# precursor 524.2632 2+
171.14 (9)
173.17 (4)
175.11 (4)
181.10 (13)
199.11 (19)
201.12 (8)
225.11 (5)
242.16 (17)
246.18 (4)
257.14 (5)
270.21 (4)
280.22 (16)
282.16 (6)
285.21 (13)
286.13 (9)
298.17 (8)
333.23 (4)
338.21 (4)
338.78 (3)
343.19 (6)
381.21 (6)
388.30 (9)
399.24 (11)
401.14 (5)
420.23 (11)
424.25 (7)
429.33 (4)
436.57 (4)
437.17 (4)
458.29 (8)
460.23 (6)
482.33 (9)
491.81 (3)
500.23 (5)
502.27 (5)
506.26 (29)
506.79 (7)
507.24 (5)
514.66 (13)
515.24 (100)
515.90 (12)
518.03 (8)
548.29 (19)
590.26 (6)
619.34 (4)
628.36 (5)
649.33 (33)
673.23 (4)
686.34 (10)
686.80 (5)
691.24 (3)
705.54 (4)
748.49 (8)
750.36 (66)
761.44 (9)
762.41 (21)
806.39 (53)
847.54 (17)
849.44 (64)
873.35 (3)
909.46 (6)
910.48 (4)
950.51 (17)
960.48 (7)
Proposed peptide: PTVTTC(cam)GGVR
Probability: 99%
Modifications: carbamidomethylation on C6; Calculated monoisotopic mass: 1046.5179 Da; Precursor error: -5.8 ppm; Intensity explained: 53%; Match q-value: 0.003; Source protein: Uncharacterized protein (AB1Y20_022952, A0AB34JFN5); Position in protein: 87-96; Species: Prymnesium parvum; Precursor neutral mass: 1046.512 Da
Annotated peaks:
  515.24 p-18(2+)
  750.36 y7
  849.44 y8
  649.33 y6
  199.11 b2
  548.29 y5
  950.51 y9
  280.22 b3-18
  181.10 b2-18
  399.24 b4
  171.14 a2
  388.30 y4
  482.33 b5-18
  298.17 b3
  381.21 b4-18
  500.23 b5
  257.14 y2-17
  175.11 y1
  270.21 a3
  873.35 b9

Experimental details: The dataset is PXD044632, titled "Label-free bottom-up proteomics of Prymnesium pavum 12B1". Species: Prymnesium parvum. Sample conditions: strain: 12B1; material: lyophilized cell pellet; extract: tryptic peptides (urea/SDS lysate). The protease here was trypsin. Mass spectrometer Orbitrap Fusion, fragmentation CID. MS2 resolution: low (0.5 m/z tolerance).